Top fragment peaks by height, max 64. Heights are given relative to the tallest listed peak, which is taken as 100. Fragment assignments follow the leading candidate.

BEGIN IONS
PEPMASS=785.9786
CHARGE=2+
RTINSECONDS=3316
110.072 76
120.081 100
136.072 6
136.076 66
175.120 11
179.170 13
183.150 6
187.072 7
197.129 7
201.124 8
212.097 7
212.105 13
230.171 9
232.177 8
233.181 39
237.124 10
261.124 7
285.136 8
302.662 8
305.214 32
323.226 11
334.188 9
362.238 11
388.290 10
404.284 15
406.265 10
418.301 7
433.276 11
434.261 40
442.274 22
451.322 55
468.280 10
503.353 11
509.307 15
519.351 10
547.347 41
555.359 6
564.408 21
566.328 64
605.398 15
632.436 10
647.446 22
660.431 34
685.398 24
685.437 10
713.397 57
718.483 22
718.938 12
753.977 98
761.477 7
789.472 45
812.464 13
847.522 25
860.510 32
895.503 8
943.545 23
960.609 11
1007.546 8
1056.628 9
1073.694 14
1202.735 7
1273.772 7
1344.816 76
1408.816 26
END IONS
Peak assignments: 451.322 [y1 +K[TMTpro]], 564.408 [y2 +L], 434.261 [b1 +[TMTpro]-E], 547.347 [b2 +L], 660.431 [b3 +I], 789.472 [b4 +E], 860.510 [b5 +A], 1007.546 [b6 +M[Oxidation]], 647.446 [y3-CH4SO], 718.483 [y4-CH4SO], 847.522 [y5-CH4SO], 960.609 [y6-CH4SO], 1073.694 [y7-CH4SO], 943.545 [b6-CH4SO], 1056.628 [b7-CH4SO], 406.265 [a1], 519.351 [a2], 632.436 [a3], 761.477 [a4], 753.977 [precursor-CH4SO^2+], 305.214 [tag ion]
Putative peptide: [TMTpro]-ELIEAM[Oxidation]LK[TMTpro] 0.99
Chemical formula: C58[13C]14H125N11[15N]4O20S; Monoisotopic mass: 1569.9297 Da; Precursor mass error: +8.2 ppm; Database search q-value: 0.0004; From protein: Lysosome membrane protein 2 (Scarb2, O35114); Position in protein: 154-161; Neutral mass: 1569.943 Da

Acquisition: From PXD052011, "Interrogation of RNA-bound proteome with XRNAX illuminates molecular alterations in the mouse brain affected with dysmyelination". Origin (species): Mus musculus. The study used XRNAX RNA-protein interactome capture after UV crosslinking of mouse brain homogenates to profile RNA-bound proteins in dysmyelinated (shiverer) brain compared with wild type, alongside whole brain proteomics. Homogenization by cryo-pulverization or Dounce homogenization was also compared. Samples were TMT-multiplexed, so each run holds several conditions. Conditions of this sample: material: whole brain. Digestion of the proteins employed trypsin. Instrument: Q Exactive HF-X (fragmentation by HCD).